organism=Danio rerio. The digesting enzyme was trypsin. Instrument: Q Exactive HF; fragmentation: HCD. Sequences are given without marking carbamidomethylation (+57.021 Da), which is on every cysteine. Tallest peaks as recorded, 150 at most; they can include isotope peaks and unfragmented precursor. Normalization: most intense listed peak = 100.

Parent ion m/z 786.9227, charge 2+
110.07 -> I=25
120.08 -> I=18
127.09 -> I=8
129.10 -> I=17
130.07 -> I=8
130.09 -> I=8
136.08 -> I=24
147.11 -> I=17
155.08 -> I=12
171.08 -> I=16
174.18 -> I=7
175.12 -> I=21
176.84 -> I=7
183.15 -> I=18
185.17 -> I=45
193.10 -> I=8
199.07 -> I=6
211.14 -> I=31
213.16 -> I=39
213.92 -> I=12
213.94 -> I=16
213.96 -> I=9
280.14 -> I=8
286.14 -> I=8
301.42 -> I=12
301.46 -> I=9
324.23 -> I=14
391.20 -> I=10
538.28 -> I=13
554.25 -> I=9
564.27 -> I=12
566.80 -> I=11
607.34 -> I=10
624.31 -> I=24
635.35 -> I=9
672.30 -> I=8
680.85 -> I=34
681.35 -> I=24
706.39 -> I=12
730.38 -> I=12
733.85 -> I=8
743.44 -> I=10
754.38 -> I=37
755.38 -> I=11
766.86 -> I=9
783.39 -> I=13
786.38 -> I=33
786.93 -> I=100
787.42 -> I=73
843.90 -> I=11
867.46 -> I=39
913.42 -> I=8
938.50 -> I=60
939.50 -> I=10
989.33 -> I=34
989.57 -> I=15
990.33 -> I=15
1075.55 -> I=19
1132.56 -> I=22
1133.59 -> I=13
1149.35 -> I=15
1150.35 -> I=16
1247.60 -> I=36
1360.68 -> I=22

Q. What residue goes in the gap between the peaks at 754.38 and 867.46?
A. The difference is 113.08, which corresponds to leucine or isoleucine (L/I), residue mass 113.08.

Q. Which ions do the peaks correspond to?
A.
175.12,y1 +R
391.20,y3 +SE
554.25,y4 +Y
754.38,y6 +TV
867.46,y7 +I
938.50,y8 +A
1075.55,y9 +H
538.28,y9^2
1132.56,y10 +G
566.80,y10^2
1247.60,y11 +D
624.31,y11^2
1360.68,y12 +I
680.85,y12^2
730.38,y13^2 +V
213.16,b2 +LV
635.35,b6
706.39,b7 +A
185.17,a2
786.93,p^2
286.14,internal-IDG
110.07,imm H
136.08,imm Y
681.35,y12^2 13C
755.38,y6 13C
787.42,p^2 13C
939.50,y8 13C

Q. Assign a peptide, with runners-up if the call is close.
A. LVIDGHAITVYSER (99%)

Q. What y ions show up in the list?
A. y1, y3, y4, y6, y7, y8, y9, y10, y11, y12 and y13.

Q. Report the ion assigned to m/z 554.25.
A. m/z 554.25 is identified as y4, representing the last 4 residues (YSER), charge 1+.

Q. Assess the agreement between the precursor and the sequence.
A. Theoretical m/z = 786.9227, thus error = +0.1 ppm.

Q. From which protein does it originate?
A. Glyceraldehyde-3-phosphate dehydrogenase (gapdh, Q5XJ10), residues 65 to 78.